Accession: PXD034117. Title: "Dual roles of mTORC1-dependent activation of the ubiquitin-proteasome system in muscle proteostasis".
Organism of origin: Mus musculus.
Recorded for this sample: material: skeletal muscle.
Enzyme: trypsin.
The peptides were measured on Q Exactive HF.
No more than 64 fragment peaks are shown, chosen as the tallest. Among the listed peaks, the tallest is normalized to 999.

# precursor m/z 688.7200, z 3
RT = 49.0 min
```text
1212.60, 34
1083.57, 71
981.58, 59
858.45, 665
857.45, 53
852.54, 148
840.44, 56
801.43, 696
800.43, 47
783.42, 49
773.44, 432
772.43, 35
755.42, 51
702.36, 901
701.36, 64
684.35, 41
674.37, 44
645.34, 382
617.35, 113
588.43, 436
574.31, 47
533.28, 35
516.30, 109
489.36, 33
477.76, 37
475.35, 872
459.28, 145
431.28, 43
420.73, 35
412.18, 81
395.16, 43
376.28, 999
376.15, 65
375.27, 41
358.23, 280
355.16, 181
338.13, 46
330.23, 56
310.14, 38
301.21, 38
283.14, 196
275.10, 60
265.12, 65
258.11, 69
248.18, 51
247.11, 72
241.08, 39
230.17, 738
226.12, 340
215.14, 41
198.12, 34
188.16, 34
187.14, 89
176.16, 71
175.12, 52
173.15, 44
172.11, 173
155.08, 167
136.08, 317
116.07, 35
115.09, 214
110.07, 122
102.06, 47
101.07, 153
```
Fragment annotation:
376.28: y1+
475.35: y2+
588.43: y3+
852.54: y5+
981.58: y6+
358.23: b1+
459.28: b2+
516.30: b3+
645.34: b4+
702.36: b5+
801.43: b6+
858.45: b7+
1083.57: b9+
1212.60: b10+
684.35: b5-H2O+
783.42: b6-H2O+
840.44: b7-H2O+
330.23: a1+
431.28: a2+
617.35: a4+
674.37: a5+
773.44: a6+
155.08: int GP
187.14: int TL-CO
198.12: int PQ-CO
215.14: int TL
226.12: int PQ
247.11: int YT-H2O
258.11: int QE
265.12: int YT
283.14: int GPQ
355.16: int PQE
412.18: int GPQE
101.07: immonium Q
102.06: immonium E
136.08: immonium Y
230.17: intact tag
Ranking:
1) [TMT6plex]-QTGEGVGPQEYTLVK[TMT6plex] [99%]
Modifications: a TMT 6/10/11-plex tag on the N-terminus and a TMT 6/10/11-plex tag on K15
Chemical formula: C86[13C]8H152N20[15N]2O29
Monoisotopic mass: 2063.1305 Da
Precursor mass error: +3.7 ppm
Matched intensity: 85%
Bond coverage: 12 of 14
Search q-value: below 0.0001
Protein: Leucine--tRNA ligase, cytoplasmic (Lars1, Q8BMJ2)
Residues: 256-270
Organism: Mus musculus
Stretches of unproven order: P8-Q9, Y11-T12